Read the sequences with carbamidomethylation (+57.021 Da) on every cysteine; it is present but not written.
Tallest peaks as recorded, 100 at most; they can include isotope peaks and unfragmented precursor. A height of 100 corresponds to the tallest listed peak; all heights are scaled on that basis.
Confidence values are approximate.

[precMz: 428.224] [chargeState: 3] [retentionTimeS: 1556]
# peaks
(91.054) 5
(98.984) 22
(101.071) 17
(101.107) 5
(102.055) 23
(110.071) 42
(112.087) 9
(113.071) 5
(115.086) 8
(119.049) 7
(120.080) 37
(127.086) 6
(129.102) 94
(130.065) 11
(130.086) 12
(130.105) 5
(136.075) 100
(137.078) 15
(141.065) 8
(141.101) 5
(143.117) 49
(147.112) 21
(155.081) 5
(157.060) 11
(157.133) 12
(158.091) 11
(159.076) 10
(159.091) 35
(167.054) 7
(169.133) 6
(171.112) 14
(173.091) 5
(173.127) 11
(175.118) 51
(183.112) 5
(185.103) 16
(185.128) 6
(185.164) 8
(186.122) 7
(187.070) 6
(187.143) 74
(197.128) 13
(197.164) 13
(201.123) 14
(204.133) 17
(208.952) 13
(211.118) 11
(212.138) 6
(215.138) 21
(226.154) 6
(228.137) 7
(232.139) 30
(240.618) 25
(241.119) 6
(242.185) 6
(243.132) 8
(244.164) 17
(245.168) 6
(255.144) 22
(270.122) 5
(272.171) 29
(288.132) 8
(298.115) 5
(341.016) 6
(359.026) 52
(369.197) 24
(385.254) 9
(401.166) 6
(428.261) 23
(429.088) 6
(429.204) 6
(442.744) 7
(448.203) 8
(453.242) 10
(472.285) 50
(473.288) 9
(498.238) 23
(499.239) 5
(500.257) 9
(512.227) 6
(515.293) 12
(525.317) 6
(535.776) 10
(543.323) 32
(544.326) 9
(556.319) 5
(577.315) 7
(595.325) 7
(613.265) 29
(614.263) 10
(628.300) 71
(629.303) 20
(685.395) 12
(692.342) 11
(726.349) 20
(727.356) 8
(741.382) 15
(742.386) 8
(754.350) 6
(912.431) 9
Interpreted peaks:
* 175.118 = y1
* 232.139 = y2
* 369.197 = y3
* 185.103 = y3(2+)
* 498.238 = y4
* 613.265 = y5
* 726.349 = y6
* 912.431 = y7
* 242.185 = b2
* 158.091 = y1-NH3
* 240.618 = y4-H2O(2+)
* 448.203 = y7-NH3(2+)
* 101.107 = a1
* 102.055 = immonium E
* 110.071 = immonium H
* 112.087 = immonium R-NH3
* 159.091 = immonium W
* 241.119 = y4-H2O(2+)+i
* 499.239 = y4+i
* 614.263 = y5+i
* 727.356 = y6+i
Ranking:
1. KLEWLDEHGR | 99%
Modified residues: none | Molecular formula: C57H87N17O17 | Theoretical neutral mass: 1281.6466 Da | Intensity explained: 24% | From protein: SET domain-containing protein (PHATRDRAFT_42590, B7FNU8) | Taxon: Phaeodactylum tricornutum | Observed mass: 1281.650 Da | Stretches of unproven order: K1-L2

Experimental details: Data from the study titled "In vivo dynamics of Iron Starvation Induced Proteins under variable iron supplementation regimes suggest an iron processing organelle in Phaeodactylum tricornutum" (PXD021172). Organism of origin: Phaeodactylum tricornutum. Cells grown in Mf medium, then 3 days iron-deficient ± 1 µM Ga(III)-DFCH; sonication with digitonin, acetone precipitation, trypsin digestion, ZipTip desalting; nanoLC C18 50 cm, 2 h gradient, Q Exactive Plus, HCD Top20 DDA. Experimental condition: material: cells. Digestion enzyme: trypsin. MS used: Q Exactive Plus.